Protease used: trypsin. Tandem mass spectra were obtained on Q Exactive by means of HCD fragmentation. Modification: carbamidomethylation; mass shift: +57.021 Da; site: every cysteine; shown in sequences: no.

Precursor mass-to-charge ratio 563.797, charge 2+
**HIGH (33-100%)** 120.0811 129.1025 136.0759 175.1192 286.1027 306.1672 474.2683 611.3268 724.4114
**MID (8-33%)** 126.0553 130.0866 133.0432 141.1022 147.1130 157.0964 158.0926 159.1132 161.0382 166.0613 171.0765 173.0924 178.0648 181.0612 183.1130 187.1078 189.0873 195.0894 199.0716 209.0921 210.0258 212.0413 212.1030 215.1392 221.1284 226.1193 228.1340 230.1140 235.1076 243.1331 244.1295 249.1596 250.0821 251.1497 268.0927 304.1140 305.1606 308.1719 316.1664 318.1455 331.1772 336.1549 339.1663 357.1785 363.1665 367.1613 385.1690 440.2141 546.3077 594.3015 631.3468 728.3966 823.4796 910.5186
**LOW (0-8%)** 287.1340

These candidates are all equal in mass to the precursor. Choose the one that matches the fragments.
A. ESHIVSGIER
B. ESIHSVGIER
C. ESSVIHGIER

C, sequence ESSVIHGIER. Totals of matched b and y ions: 3 for A, 3 for B and 8 for C.

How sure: almost certain
Ions assigned: 158.09: y1-NH3; 175.12: y1; 189.09: a2; 199.07: b2-H2O; 286.10: b3-H2O; 287.13: y2-NH3; 304.11: b3; 306.17: y5^2; 308.17: int. IHG; 385.17: b4-H2O; 474.27: y4; 594.30: y5-NH3; 611.33: y5; 724.41: y6; 823.48: y7; 910.52: y8